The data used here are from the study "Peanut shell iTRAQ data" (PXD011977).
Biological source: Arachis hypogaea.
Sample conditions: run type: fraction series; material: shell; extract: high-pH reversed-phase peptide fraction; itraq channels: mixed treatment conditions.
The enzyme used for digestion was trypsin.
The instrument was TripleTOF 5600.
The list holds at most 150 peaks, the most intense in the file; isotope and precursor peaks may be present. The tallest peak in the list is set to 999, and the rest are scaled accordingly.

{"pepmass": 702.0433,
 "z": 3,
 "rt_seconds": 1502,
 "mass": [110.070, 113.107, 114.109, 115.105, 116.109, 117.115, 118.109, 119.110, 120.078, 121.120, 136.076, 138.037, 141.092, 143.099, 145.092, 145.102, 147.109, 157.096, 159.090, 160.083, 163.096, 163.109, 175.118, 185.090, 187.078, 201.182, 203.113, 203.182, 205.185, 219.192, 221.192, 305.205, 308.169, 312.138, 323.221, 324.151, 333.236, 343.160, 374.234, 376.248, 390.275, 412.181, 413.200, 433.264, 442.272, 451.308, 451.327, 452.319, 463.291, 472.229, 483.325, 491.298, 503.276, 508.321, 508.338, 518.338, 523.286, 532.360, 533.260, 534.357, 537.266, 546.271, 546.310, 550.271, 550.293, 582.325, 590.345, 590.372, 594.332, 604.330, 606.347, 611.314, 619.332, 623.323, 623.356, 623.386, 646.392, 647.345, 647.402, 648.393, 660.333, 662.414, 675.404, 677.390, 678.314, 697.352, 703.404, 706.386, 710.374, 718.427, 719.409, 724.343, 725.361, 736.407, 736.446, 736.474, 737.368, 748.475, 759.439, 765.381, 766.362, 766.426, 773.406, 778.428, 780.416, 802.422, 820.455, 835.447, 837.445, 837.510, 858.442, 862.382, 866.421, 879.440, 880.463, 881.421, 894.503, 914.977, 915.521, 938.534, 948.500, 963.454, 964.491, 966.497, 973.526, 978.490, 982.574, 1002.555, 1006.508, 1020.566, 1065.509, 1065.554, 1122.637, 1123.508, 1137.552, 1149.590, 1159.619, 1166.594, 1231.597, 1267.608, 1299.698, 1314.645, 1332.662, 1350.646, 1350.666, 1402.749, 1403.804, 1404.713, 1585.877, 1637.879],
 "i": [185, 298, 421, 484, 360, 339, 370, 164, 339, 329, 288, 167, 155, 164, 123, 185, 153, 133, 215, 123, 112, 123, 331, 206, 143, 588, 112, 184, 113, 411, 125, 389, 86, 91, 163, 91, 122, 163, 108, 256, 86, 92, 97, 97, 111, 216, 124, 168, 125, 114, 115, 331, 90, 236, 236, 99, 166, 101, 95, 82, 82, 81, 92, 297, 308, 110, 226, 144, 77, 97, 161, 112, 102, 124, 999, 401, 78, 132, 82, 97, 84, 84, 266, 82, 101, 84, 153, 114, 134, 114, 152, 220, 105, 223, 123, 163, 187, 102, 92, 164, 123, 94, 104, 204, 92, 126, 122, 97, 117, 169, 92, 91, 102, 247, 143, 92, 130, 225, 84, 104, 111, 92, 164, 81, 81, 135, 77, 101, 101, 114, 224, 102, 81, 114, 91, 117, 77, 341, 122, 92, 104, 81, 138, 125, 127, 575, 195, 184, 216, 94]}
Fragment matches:
* 113.107 = tag reporter
* 114.109 = tag reporter
* 115.105 = tag reporter
* 116.109 = tag reporter
* 117.115 = tag reporter
* 118.109 = tag reporter
* 119.110 = tag reporter
* 121.120 = tag reporter
* 159.090 = imm. W
* 451.327 = y1
* 463.291 = a1
* 491.298 = b1
* 508.338 = y2
* 590.372 = b2
* 604.330 = y9-H2O^2
* 606.347 = y3-NH3
* 623.356 = y3
* 736.446 = y4
* 778.428 = b4
* 820.455 = y5-NH3
* 837.510 = y5
* 938.534 = y6
* 1065.554 = b7
* 1166.594 = b8
* 1350.666 = b10-H2O
Assignment: [+304.2054]-WVGMTGETTTLN[+0.9840]GK[+304.2054], firm
Mods: an iTRAQ 8-plex tag on the N-terminus, deamidation on N12 and an iTRAQ 8-plex tag on K14; Calculated mass: 2103.1132 Da; Precursor mass error: -2.4 ppm; Cleavages seen: 10 of 13; Precursor neutral mass: 2103.108 Da